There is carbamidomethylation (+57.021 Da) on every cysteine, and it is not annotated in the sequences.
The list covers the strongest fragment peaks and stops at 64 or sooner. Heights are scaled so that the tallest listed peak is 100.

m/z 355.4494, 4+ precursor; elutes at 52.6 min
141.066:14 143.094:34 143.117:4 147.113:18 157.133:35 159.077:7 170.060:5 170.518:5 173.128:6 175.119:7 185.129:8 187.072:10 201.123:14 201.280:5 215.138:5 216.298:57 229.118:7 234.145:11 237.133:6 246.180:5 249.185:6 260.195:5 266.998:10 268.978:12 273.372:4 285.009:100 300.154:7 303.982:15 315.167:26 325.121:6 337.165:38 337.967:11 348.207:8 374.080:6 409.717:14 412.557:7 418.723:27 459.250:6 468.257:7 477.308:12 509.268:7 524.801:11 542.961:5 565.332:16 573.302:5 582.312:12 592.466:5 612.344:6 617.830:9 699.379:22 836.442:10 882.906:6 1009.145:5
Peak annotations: y1 +K = 147.113; y2 +S = 234.145; y5 +HLQ = 612.344; y6 +S = 699.379; y7 +H = 836.442; y7^2 = 418.723; y8^2 +V = 468.257; y9^2 +L = 524.801; y10^2 +D = 582.312; y11^2 +A = 617.830; b2 +AL = 185.129; y7-H2O^2 = 409.717; y8-H2O^2 = 459.250; y10-H2O^2 = 573.302; b6-H2O = 565.332; a2 = 157.133; int(LAD) = 300.154
Likeliest peptide: ALADLVHSHLQSK (confidence 99%)
Molecular formula: C62H103N19O19
Bond coverage: 9 of 12
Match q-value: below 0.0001
Protein match: Ferrochelatase, mitochondrial (FECH, P22600)
Location: 373-385
Taxon: Bos taurus
Observed mass: 1417.768 Da

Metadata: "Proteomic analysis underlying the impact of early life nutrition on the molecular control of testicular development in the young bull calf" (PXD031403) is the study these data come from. This one is from Bos taurus. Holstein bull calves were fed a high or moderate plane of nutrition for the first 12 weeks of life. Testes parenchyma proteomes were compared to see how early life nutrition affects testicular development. The proteins had been digested by trypsin. Tandem mass spectra were obtained on Q Exactive by means of HCD fragmentation.